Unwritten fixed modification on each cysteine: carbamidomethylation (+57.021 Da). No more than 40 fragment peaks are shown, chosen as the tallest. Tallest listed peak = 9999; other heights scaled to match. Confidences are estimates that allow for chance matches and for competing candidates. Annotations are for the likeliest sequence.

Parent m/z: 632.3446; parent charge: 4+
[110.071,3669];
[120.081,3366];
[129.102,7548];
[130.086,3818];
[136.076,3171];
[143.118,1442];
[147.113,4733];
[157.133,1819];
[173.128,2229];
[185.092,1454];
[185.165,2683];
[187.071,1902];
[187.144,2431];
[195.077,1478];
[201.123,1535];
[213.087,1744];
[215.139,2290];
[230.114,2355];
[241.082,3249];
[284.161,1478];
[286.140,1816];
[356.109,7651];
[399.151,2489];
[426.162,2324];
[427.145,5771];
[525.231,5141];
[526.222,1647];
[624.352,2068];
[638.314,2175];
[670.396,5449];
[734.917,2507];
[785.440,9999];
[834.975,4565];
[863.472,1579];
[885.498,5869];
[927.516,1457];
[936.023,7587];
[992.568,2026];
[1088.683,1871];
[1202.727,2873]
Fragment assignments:
m/z 147.113: y1
m/z 1088.683: y9
m/z 1202.727: y10
m/z 670.396: y11++
m/z 734.917: y12++
m/z 785.440: y13++
m/z 834.975: y14++
m/z 885.498: y15++
m/z 936.023: y16++
m/z 624.352: y16+++
m/z 992.568: y17++
m/z 129.102: y1-H2O
m/z 130.086: y1-NH3
m/z 927.516: y16-NH3++
m/z 241.082: b2-NH3
m/z 356.109: b3-NH3
m/z 426.162: b4-H2O
m/z 427.145: b4-NH3
m/z 525.231: b5-H2O
m/z 638.314: b6-H2O
m/z 230.114: a2
m/z 173.128: TV-CO internal
m/z 187.071: DA internal
m/z 187.144: IT-CO internal
m/z 201.123: TV internal
m/z 215.139: IT internal
m/z 286.140: DAV internal
m/z 110.071: immonium H
m/z 136.076: immonium Y
Rank 1: QEDAVITTVTEHNSVLRPLYLK, 0.90
Modifications: none
Error: +0.1 ppm
Bond coverage: 10 of 21
Residues the ladder does not order: Q1-V5, S14-L21

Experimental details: Protease for the digest: trypsin. Run on Orbitrap Exploris 480, fragmented with HCD.